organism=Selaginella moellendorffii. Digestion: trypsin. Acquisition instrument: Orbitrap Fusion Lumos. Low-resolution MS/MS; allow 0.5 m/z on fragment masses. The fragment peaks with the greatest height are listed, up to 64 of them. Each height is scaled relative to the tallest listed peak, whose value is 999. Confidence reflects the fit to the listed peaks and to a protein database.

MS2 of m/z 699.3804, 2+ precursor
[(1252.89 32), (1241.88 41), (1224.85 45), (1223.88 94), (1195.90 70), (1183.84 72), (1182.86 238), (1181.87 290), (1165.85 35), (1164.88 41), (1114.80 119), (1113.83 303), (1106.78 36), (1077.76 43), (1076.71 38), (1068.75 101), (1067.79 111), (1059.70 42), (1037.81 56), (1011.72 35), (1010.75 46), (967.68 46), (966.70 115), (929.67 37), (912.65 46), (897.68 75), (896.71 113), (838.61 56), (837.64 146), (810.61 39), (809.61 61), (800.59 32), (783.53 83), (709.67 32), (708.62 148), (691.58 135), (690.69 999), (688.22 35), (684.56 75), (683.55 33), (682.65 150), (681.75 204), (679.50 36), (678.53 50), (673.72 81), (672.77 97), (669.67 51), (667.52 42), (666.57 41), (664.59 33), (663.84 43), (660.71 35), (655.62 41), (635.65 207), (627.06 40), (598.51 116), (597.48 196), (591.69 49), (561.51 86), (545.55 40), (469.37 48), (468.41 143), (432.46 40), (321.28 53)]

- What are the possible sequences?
  KRFEEYLASVR (0.99)

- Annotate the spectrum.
  690.69 is precursor-H2O++, 1113.83 is y9+, 635.65 is y10++, 708.62 is y6+, 837.64 is y7+, 1114.80 is y9+ 13C, 966.70 is y8+ or b7+, 1223.88 is b10+, 561.51 is b4+, 1037.81 is b8+, 838.61 is y7+ 13C, 1224.85 is b10+ 13C, 545.55 is y5+, 1106.78 is b9-H2O+, 709.67 is y6+ 13C, 1252.89 is y10-NH3+

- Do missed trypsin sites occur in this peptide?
  2, C-terminal to K1 and R2.

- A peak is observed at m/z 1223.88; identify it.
  m/z 1223.88: b10+, the first 10 residues (KRFEEYLASV), charge 1+.

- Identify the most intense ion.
  Assignment for m/z 690.69: precursor-H2O++, i.e. the whole peptide after loss of water.